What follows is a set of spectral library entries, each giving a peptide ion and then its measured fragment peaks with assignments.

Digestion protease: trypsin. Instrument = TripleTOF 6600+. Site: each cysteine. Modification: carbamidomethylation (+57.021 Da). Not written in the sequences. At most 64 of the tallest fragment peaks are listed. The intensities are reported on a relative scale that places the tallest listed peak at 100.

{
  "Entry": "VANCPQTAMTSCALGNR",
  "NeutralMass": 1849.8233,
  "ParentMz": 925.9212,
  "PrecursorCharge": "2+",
  "ms2": [[226.126, 8], [285.154, 20, "b3"], [302.190, 30], [313.227, 8], [318.141, 8], [319.144, 8], [345.067, 8], [346.182, 20, "y3"], [354.188, 8], [374.114, 20], [445.207, 20], [445.240, 10], [529.190, 10], [529.232, 10], [541.180, 20], [637.292, 20], [689.082, 10], [689.130, 10], [777.348, 10, "y7"], [777.411, 10], [842.330, 10], [842.395, 20, "b8"], [878.405, 20, "y8"], [916.916, 20, "precursor-H2O++"], [956.398, 20, "b9-NH3"], [1009.464, 50, "y9"], [1080.485, 20, "y10"], [1139.600, 8], [1146.467, 8], [1181.539, 40, "y11"], [1201.642, 8], [1204.492, 8], [1214.496, 8], [1227.532, 8], [1273.836, 8], [1309.581, 20, "y12"], [1320.584, 8], [1343.658, 8], [1371.563, 8], [1374.541, 10, "b13-H2O"], [1374.598, 10], [1406.646, 100, "y13"], [1407.591, 10], [1407.678, 40], [1415.637, 9]]
}
Chance of being right: 0.99

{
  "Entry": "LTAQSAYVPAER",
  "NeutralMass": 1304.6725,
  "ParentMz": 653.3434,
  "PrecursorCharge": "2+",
  "ms2": [[129.101, 5], [142.123, 5], [158.842, 5], [159.081, 5], [173.089, 7], [183.079, 10], [187.139, 7], [197.130, 10, "b2-H2O"], [200.103, 17, "int. AQ"], [215.145, 12], [268.167, 27, "b3-H2O"], [285.188, 7], [301.152, 7, "int. TAQ"], [303.209, 15], [355.067, 36], [355.196, 12], [385.243, 10], [414.244, 15], [468.249, 10], [472.251, 100, "y4"], [475.005, 10], [501.266, 10, "b5"], [537.261, 16], [571.327, 27, "y5"], [572.314, 12, "b6"], [587.257, 8], [644.824, 8, "precursor-NH3++"], [717.361, 7, "b7-H2O"], [734.386, 73, "y6"], [735.376, 12, "b7"], [737.353, 5], [801.440, 7], [805.423, 62, "y7"], [816.427, 5, "b8-H2O"], [818.445, 5], [834.429, 15, "b8"], [836.961, 5], [874.450, 7, "y8-H2O"], [892.448, 88, "y8"], [1004.519, 7], [1020.513, 32, "y9"], [1021.472, 5], [1074.542, 7, "y10-NH3"], [1077.521, 5], [1091.549, 24, "y10"], [1117.607, 7], [1131.564, 5, "b11"], [1192.603, 5, "y11"], [1202.573, 2], [1202.626, 2], [1230.701, 5], [1287.650, 24], [1298.594, 2], [1397.684, 2], [1484.718, 2], [1485.690, 2]]
}
Chance of being right: 0.99